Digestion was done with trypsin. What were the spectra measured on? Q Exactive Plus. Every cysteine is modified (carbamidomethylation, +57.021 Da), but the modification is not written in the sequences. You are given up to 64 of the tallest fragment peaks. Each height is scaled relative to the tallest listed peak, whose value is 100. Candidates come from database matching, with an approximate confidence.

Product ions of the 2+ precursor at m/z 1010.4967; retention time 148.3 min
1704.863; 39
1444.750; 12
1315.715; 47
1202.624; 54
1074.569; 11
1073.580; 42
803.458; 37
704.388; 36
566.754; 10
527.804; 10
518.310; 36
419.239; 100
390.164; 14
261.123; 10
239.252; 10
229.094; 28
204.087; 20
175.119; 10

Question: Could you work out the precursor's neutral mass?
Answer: (m/z − 1.00728) × 2 = 2018.979 Da.

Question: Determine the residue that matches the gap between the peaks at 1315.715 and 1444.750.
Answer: The spacing comes out at 129.035. That corresponds to glutamate (E), residue mass 129.043.

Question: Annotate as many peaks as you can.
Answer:
175.119,y1
229.094,b2
261.123,internal PY
390.164,internal PYE
419.239,y3
518.310,y4
704.388,y5
803.458,y6
1073.580,y9
1202.624,y10
1315.715,y11
1444.750,y12
1704.863,y14

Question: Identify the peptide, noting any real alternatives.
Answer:
* NNSPYEIENGVVWVPFR (99%)

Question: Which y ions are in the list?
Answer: y1, y3, y4, y5, y6, y9, y10, y11, y12 and y14.

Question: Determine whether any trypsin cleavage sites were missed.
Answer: No missed sites.